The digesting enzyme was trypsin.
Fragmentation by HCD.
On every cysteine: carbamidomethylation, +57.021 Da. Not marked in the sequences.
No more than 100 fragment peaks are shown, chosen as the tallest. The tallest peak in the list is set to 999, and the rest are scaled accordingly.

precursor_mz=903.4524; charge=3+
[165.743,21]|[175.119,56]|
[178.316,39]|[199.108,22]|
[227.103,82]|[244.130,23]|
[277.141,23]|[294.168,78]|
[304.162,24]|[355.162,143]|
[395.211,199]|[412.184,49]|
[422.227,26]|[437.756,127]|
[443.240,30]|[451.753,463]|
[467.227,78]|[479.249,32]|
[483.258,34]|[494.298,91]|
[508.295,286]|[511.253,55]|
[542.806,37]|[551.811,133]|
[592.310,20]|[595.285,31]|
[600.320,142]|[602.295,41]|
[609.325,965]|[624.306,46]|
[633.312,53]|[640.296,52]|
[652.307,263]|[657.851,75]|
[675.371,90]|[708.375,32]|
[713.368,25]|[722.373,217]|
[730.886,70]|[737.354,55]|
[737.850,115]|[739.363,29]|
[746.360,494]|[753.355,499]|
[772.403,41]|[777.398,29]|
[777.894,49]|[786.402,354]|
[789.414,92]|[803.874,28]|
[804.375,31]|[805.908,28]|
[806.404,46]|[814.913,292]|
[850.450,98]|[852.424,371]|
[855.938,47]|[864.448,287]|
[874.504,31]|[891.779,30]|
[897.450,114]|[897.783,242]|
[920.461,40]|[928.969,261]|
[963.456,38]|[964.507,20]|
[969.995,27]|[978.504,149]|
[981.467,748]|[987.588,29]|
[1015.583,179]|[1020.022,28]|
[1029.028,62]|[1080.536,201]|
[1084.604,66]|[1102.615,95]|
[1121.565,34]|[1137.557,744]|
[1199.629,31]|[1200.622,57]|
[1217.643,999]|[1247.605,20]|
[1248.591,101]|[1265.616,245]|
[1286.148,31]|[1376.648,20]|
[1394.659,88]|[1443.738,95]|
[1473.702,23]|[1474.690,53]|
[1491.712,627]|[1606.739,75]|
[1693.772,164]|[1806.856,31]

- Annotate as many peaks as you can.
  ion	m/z
b11	1217.643
b11++	609.325
y8	981.467
y10	1137.557
y13	1491.712
y6	753.355
y13++	746.360
b8++	451.753
y7	852.424
b14++	786.402
b15++	814.913
b16++	864.448
b9++	508.295
y5	652.307
b17++	928.969
y11	1265.616
precursor-NH3+++	897.783
b13++	722.373
y9	1080.536
b7++	395.211
b9	1015.583
y15	1693.772
b18++	978.504
int. PEQ	355.162
b11-H2O++	600.320
b10++	551.811
y13-NH3++	737.850
precursor-H2O+++	897.450
y11-NH3	1248.591
b10	1102.615
b13	1443.738
b7	789.414
b6	675.371
y12	1394.659
int. PE	227.103
b2	294.168
y3	467.227
b12++	657.851
y14	1606.739
b10-H2O	1084.604
b19++	1029.028
b11-NH3	1200.622
y1	175.119
y13-H2O++	737.354
int. PEQGV	511.253
y13-NH3	1474.690
y11++	633.312
int. PEQGVE	640.296
int. PEQG	412.184
b14-NH3++	777.894
b16-NH3++	855.938
y11-H2O++	624.306
b15-NH3++	806.404
b17-NH3++	920.461
y8-H2O	963.456
b10-H2O++	542.806
b21++	1121.565
b4	479.249
y14++ M+1	804.375
b11-H2O	1199.629
y4	595.285
y23++	1286.148
y16	1806.856
b8-NH3++	443.240
b14-H2O++	777.398
a9	987.588
b15-H2O++	805.908
y14++	803.874
b19-H2O++	1020.022
b18-NH3++	969.995
b3	422.227
b13-H2O++	713.368
y2	304.162
y13-H2O	1473.702
b2-NH3	277.141
int. PE-CO	199.108
y12-H2O	1376.648
y11-H2O	1247.605

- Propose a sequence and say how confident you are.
  HRQGPVNLLSDPEQGVEVTGQYER
Posterior probability: 0.99

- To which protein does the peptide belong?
  Inter-alpha-trypsin inhibitor heavy chain H4 (ITIH4, Q14624), residues 752 to 775.